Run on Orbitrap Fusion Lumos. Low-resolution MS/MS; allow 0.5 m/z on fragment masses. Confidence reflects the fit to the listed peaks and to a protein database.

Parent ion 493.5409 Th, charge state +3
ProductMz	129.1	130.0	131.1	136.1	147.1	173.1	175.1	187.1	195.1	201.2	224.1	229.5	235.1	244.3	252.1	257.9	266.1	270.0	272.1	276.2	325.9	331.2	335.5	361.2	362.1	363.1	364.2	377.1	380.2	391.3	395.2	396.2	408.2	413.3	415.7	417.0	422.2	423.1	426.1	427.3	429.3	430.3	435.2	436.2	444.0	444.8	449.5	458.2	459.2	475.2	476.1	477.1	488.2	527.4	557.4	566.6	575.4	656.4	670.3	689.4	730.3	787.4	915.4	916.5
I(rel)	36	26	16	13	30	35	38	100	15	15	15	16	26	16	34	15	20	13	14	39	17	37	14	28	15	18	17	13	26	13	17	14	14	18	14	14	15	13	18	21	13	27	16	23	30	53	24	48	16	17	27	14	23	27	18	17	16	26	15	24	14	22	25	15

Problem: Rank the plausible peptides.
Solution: TINHQMES(+79.97)PGER
Certainty: near certain

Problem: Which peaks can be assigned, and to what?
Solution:
ion	m/z
y1	175.1
y3	361.2
y4	458.2
y11(2+)	689.4
b6(2+)	363.1
a2	187.1
y4+i	459.2

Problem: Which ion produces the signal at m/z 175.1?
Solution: That's y1 at m/z 175.1, in other words the last residue (R), charge 1+.